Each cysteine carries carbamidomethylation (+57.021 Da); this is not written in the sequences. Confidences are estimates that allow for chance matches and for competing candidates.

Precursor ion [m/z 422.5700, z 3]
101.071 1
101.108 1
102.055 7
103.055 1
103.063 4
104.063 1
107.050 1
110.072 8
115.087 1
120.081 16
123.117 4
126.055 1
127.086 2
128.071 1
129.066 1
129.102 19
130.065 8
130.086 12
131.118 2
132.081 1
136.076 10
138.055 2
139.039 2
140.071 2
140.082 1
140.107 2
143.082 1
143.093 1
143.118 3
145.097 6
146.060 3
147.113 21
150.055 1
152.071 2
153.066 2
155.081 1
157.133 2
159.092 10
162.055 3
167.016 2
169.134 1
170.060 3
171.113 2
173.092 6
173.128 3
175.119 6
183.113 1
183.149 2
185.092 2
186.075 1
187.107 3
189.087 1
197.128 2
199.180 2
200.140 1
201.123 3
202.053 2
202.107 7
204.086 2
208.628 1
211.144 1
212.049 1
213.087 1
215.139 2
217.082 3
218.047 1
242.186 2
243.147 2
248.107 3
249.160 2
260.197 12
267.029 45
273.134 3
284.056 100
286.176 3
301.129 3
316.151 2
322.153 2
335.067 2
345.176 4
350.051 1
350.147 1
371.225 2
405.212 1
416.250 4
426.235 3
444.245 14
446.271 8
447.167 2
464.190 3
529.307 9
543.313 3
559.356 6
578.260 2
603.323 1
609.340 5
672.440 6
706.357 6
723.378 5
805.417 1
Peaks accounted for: y1 147.113, y1-H2O 129.102, b4 444.245, y1-NH3 130.086, y2 260.197, imm Y 136.076, imm W 159.092, imm E 102.055, b3++ 173.092, y5-NH3 706.357, y5 723.378, y4 609.340, b3 345.176, a4 416.250, b5 543.313, int(NWY) 464.190, b4-H2O 426.235, int(SEV) 316.151, y2-H2O 242.186, a1 101.108, y6-NH3 805.417
Peptide candidates:
#1 KSEVVNWYLK	0.90
Modifications: none
Calculated monoisotopic mass: 1264.6816 Da
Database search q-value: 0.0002
Protein: DNA replication licensing factor MCM6 (mcm6, A3KMS0)
Location: 752-761
Protein's organism: Danio rerio
Observed mass: 1264.688 Da
Order not fixed by the main ion series: K1-E3, W7-Y8

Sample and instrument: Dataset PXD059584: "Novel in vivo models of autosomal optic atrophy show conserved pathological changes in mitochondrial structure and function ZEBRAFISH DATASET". Sample: Danio rerio. Sample conditions: material: larval heads. Digestion of the proteins employed trypsin. MS/MS acquired on Q Exactive. The peak lists were processed by MaxQuant, which moves fragments of known charge to their 1+ m/z.